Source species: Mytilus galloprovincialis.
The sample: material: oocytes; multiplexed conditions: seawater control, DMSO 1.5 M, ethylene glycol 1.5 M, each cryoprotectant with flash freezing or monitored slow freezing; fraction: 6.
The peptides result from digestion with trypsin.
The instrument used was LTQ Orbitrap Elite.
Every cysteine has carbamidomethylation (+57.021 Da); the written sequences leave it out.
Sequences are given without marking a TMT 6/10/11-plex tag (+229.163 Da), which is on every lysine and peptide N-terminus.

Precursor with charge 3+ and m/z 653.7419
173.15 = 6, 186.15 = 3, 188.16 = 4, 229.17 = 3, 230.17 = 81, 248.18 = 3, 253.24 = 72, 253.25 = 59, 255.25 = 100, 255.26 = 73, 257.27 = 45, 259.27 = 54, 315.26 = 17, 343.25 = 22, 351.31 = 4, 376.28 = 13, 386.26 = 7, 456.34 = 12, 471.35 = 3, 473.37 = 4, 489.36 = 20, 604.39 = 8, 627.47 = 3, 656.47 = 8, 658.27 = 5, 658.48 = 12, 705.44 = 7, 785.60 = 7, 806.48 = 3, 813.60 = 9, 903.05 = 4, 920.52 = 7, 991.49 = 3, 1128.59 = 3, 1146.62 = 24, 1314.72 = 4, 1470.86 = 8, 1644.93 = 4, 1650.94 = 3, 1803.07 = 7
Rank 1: ILKPENTTDIK [near certain, 99%]
Mass error: +0.9 ppm
Cleavages seen: 9 of 10
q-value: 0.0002
Order not shown by the fragments: P4-E5
Fragment annotation:
- intact tag, 230.17
- y8, 1146.62
- b1, 343.25
- y2, 489.36
- a1, 315.26
- y1, 376.28
- b2, 456.34
- b3, 813.60
- y3, 604.39
- b9, 1470.86
- a3, 785.60
- y4, 705.44
- y6, 920.52
- internal PENTTD, 658.27
- y2-H2O, 471.35
- y5, 806.48